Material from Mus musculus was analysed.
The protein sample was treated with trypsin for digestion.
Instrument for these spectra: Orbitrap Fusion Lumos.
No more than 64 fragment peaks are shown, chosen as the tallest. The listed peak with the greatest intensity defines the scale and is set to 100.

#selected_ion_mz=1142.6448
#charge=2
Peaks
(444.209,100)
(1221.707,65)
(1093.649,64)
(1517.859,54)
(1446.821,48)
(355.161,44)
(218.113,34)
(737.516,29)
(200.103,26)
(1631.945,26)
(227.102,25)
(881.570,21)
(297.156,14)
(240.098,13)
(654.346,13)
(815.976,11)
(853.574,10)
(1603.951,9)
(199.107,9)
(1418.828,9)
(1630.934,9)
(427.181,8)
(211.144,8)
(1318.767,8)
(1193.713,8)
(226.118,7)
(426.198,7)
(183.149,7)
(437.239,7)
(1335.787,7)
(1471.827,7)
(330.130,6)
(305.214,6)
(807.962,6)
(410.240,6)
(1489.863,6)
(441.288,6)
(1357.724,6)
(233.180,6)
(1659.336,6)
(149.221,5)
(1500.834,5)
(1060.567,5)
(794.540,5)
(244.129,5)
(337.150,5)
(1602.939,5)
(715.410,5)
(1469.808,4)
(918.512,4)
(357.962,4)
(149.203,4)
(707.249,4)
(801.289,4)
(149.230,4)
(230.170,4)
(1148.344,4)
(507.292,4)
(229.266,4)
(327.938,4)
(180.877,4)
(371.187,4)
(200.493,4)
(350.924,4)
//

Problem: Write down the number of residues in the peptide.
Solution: A total of 16 residues.

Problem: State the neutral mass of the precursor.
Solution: Subtract 1.00728 from the m/z and multiply the result by 2: 2283.275 Da.

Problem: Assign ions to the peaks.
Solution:
444.21 y4
1221.71 b6
1093.65 b5
1517.86 b9
1446.82 b8
355.16 internal PEQ
218.11 y2
737.52 b1
200.10 y2-H2O
227.10 internal PE
881.57 b3
297.16 internal PQA
654.35 y6
815.98 b10²⁺
853.57 a3
1603.95 a10 iso1
199.11 internal PE-CO
1418.83 a8
1630.93 b10
427.18 y4-NH3
211.14 internal LP
1318.77 b7
1193.71 a6
226.12 internal QP
426.20 y4-H2O
183.15 internal LP-CO
437.24 internal PLPE
330.13 y3-NH3
305.21 whole tag
410.24 internal PQAL
1489.86 a9
1500.83 b9-NH3
794.54 b2
337.15 internal PEQ-H2O
1602.94 a10
507.29 internal PQALP

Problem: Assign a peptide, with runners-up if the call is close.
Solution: (tmtpro)-K(tmtpro)GSPDQPQALPLPEQA (confidence 99%)

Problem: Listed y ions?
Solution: y2, y4 and y6.

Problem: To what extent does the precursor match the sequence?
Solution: The theoretical m/z is 1142.6433, which gives an error of +1.3 ppm.

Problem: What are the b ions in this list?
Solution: b1, b2, b3, b5, b6, b7, b8, b9 and b10.

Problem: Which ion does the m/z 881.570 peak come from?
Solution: The peak at m/z 881.570 is b3: the first 3 residues (KGS), charge 1+.